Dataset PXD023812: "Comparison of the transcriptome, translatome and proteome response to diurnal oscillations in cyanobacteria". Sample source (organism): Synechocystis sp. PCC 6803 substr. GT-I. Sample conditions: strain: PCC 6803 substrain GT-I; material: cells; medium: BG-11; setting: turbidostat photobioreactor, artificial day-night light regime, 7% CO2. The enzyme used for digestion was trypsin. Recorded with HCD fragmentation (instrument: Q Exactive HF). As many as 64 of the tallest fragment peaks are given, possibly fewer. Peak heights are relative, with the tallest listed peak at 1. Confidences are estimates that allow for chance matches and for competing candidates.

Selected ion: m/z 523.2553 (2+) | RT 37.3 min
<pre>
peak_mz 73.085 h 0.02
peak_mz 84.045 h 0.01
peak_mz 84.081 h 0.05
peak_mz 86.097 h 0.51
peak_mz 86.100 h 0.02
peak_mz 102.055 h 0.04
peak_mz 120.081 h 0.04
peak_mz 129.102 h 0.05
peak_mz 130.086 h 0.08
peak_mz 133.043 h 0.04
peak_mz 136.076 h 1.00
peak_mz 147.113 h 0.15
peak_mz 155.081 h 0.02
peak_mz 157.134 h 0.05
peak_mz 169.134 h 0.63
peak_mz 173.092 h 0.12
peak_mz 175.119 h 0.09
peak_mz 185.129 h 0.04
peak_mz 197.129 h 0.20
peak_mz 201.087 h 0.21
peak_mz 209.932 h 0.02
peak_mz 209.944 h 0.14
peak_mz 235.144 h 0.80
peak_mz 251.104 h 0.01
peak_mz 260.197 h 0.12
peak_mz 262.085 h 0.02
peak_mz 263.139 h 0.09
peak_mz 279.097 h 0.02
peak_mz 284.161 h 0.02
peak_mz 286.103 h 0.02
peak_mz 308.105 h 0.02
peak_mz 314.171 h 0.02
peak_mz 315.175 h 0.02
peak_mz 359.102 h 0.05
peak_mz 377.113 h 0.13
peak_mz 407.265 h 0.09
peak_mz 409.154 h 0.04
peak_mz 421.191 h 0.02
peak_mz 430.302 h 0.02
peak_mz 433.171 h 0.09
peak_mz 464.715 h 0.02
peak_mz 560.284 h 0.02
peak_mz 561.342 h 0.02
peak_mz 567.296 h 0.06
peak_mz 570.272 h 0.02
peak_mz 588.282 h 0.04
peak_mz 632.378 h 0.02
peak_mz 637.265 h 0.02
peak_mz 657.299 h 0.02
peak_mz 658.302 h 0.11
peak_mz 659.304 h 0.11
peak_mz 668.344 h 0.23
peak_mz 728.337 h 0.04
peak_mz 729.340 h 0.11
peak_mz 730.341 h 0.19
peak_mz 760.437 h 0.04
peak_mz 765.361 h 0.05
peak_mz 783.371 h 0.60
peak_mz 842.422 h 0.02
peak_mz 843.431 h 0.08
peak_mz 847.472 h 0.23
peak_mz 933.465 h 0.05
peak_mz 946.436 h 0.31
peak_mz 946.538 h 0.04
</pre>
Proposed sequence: VYDTC[Carbamidomethyl]FLK
Confidence: 0.99
Close rivals: none
Mods: carbamidomethylation on C5 | Chemical formula: C48H72N10O14S | Precursor error: +1.0 ppm | Share of listed intensity explained: 61% | Backbone bonds with an ion: 7 of 7 | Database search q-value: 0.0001 | Source protein: Sll1775 protein (sll1775, P73619) | Position in protein: 691-698 | Observed mass: 1044.496 Da
What each peak is: {"84.08": "immonium K-NH3", "86.10": "immonium L/I", "120.08": "immonium F", "129.10": "y1-H2O", "130.09": "y1-NH3", "133.04": "immonium C(cam)", "136.08": "immonium Y", "147.11": "y1", "235.14": "a2", "251.10": "internal-YD-CO", "260.20": "y2", "262.09": "internal-TC[Carbamidomethyl]", "263.14": "b2", "279.10": "internal-YD", "308.11": "internal-C[Carbamidomethyl]F", "359.10": "internal-DTC[Carbamidomethyl]-H2O", "377.11": "internal-DTC[Carbamidomethyl]", "407.27": "y3", "409.15": "internal-TC[Carbamidomethyl]F", "421.19": "internal-C[Carbamidomethyl]FL", "464.72": "y7-H2O++", "567.30": "y4", "668.34": "y5", "765.36": "y6-H2O", "783.37": "y6", "946.44": "y7"}